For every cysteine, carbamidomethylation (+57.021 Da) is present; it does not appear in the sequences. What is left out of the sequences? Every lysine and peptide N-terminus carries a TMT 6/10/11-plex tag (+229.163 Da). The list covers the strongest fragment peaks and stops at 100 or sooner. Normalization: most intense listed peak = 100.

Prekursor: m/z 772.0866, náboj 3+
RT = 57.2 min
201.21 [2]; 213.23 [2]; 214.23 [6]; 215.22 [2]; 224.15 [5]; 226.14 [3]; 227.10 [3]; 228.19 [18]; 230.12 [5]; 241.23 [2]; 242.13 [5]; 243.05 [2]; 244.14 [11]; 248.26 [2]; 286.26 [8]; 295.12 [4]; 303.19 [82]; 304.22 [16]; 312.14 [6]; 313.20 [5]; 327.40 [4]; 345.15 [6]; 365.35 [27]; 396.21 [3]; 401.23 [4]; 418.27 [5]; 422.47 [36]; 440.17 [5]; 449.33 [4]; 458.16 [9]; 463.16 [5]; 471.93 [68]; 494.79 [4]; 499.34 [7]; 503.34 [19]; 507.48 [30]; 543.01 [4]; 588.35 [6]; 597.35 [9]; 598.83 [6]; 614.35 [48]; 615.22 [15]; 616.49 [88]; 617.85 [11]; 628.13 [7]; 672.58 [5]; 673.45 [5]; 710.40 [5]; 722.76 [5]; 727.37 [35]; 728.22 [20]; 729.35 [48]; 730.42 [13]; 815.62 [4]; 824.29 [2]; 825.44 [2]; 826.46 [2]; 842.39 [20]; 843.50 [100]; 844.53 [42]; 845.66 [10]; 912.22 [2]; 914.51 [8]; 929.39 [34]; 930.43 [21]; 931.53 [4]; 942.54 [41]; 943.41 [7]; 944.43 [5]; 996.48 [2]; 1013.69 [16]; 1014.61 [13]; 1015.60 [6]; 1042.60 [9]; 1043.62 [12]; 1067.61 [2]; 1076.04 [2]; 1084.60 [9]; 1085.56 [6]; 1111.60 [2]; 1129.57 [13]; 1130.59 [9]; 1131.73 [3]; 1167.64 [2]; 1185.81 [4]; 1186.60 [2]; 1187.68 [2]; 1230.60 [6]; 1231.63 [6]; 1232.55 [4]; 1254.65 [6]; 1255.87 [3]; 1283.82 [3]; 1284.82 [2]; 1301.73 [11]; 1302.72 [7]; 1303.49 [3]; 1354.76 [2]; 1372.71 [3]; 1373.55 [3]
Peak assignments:
ion	m/z
y2+ +QR	303.19
y3+ +D	418.27
y5+ +PV	614.35
y6+ +L	727.37
y7+ +D	842.39
y8+ +S	929.39
y9+ +I	1042.60
y10+ +S	1129.57
y11+ +T	1230.60
y12+ +A	1301.73
y13+ +A	1372.71
b1+ +D	345.15
b3+ +GT	503.34
b5+ +IL	729.35
b5++	365.35
b6+ +N	843.50
b7+ +V	942.54
b7++	471.93
b8+ +A	1013.69
b8++	507.48
b9+ +A	1084.60
b10+ +T	1185.81
y4-H2O+	499.34
y5-NH3+	597.35
y6-NH3+	710.40
b6-NH3+	826.46
b10-H2O+	1167.64
b11-H2O+	1254.65
a4+	588.35
a7+	914.51
y5+ iso1	615.22
y6+ iso1	728.22
b5+ iso1	730.42
b6+ iso1	844.53
y8+ iso1	930.43
b7+ iso1	943.41
b8+ iso1	1014.61
b9+ iso1	1085.56
y10+ iso1	1130.59
y12+ iso1	1302.72
First choice: DGTILNVAATSISDLPVDQR
Match confidence: 99%
Mods: only the fixed ones
Molecular formula: C96[13C]4H169N26[15N]O35
Mass error: +0.0 ppm
Intensity explained: 67%
Cleavages seen: 15 of 19
Protein match: Polyunsaturated fatty acid lipoxygenase ALOX15 (Alox15, P39654)
Protein positions: 147-166
Organism: Mus musculus
Observed mass: 2313.238 Da
Order taken from the database: G2-T3, P16-V17, Q19-R20

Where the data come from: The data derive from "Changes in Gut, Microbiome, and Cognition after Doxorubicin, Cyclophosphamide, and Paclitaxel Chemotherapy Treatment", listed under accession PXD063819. The material is from Mus musculus. Peptides were generated by digestion with trypsin. Tandem mass spectra were obtained on Orbitrap Eclipse. Fragments were measured at unit resolution, so match them within 0.5 m/z.